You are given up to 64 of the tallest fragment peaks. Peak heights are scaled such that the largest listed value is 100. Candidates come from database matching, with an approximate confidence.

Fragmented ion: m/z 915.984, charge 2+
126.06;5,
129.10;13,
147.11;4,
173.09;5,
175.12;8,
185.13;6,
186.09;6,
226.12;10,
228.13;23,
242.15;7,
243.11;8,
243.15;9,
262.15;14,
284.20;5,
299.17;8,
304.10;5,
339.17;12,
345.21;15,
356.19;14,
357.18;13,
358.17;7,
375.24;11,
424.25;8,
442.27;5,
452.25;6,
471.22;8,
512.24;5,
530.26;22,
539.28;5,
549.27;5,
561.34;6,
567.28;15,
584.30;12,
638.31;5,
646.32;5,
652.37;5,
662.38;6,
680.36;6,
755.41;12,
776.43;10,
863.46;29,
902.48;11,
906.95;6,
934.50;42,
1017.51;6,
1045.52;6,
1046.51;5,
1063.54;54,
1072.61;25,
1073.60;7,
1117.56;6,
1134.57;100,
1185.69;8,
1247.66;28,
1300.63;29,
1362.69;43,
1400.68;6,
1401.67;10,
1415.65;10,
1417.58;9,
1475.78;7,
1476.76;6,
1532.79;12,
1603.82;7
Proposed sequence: LNAGLDIAEASNTSVISR
Probability: 98%
Cleavages seen: 15 of 17
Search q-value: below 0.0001
Observed mass: 1829.953 Da
Labelled peaks:
126.06;5 [n/a],
129.10;13 [n/a],
147.11;4 [n/a],
173.09;5 [n/a],
175.12;8 [y1],
185.13;6 [int(IA)],
186.09;6 [int(NA)],
226.12;10 [n/a],
228.13;23 [b2],
242.15;7 [int(AGL)],
243.11;8 [int(NAG)],
243.15;9 [n/a],
262.15;14 [y2],
284.20;5 [n/a],
299.17;8 [b3],
304.10;5 [n/a],
339.17;12 [b4-NH3],
345.21;15 [n/a],
356.19;14 [b4],
357.18;13 [int(AGLD)],
358.17;7 [n/a],
375.24;11 [y3],
424.25;8 [n/a],
442.27;5 [n/a],
452.25;6 [b5-NH3],
471.22;8 [n/a],
512.24;5 [n/a],
530.26;22 [n/a],
539.28;5 [n/a],
549.27;5 [n/a],
561.34;6 [y5],
567.28;15 [b6-NH3],
584.30;12 [b6],
638.31;5 [n/a],
646.32;5 [n/a],
652.37;5 [n/a],
662.38;6 [y6],
680.36;6 [b7-NH3],
755.41;12 [n/a],
776.43;10 [y7],
863.46;29 [y8],
902.48;11 [n/a],
906.95;6 [n/a],
934.50;42 [y9],
1017.51;6 [n/a],
1045.52;6 [y10-H2O],
1046.51;5 [y10-NH3],
1063.54;54 [y10],
1072.61;25 [n/a],
1073.60;7 [n/a],
1117.56;6 [y11-NH3],
1134.57;100 [y11],
1185.69;8 [n/a],
1247.66;28 [y12],
1300.63;29 [n/a],
1362.69;43 [y13],
1400.68;6 [n/a],
1401.67;10 [n/a],
1415.65;10 [n/a],
1417.58;9 [n/a],
1475.78;7 [y14],
1476.76;6 [n/a],
1532.79;12 [y15],
1603.82;7 [y16]

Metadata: The sample under study is from Maribacter sp. MAR_2009_72. The sample: strain: MAR_2009_72 (DSM 29384); material: cells; medium: HaHa_100V with 0.3 g/L casamino acids; treatment: galactose; dose: 2 g/L; time: harvest at OD600 0.25. The sample was digested using trypsin. Spectra were recorded on Q Exactive HF using HCD fragmentation.